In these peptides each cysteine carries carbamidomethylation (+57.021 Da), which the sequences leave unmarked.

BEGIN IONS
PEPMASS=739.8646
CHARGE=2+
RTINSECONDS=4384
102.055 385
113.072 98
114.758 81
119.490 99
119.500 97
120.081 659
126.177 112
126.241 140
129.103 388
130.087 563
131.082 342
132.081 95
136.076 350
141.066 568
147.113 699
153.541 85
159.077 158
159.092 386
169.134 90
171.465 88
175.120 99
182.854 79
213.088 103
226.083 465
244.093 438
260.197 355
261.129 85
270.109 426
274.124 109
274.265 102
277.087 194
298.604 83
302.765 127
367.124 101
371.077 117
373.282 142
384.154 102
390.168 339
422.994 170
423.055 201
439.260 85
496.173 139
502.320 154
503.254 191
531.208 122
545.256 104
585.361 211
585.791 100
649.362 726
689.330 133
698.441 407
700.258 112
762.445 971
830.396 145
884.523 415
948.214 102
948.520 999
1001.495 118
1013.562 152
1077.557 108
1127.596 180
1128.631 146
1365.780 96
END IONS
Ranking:
- GTENEWLM(ox)ELLK (prob. 99%)
Calculated mass: 1477.7123 Da | Precursor error: +1.6 ppm | Backbone bonds with an ion: 9 of 11 | Protein's organism: Drosophila melanogaster | Precursor neutral mass: 1477.715 Da
Annotation:
m/z 102.06: imm. E
m/z 129.10: y(1)-H2O
m/z 130.09: y(1)-NH3
m/z 131.08: a(2)
m/z 141.07: b(2)-H2O
m/z 147.11: y(1)
m/z 159.08: b(2)
m/z 159.09: imm. W
m/z 226.08: int. EN-H2O
m/z 244.09: int. EN
m/z 260.20: y(2)
m/z 261.13: int. LM(ox)
m/z 270.11: b(3)-H2O
m/z 277.09: int. M(ox)E
m/z 373.28: y(3)
m/z 384.15: b(4)-H2O
m/z 390.17: int. LM(ox)E
m/z 502.32: y(4)
m/z 503.25: int. LM(ox)EL
m/z 531.21: b(5)
m/z 585.36: y(5)-CH4SO
m/z 649.36: y(5)
m/z 698.44: y(6)-CH4SO
m/z 700.26: b(6)-NH3
m/z 762.45: y(6)
m/z 884.52: y(7)-CH4SO
m/z 948.52: y(7)
m/z 1013.56: y(8)-CH4SO
m/z 1077.56: y(8)

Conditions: This sample is of Drosophila melanogaster origin. Recorded for this sample: material: flight muscle. The protein sample was treated with trypsin for digestion. The instrument in this experiment was Q Exactive HF; ions were fragmented by HCD.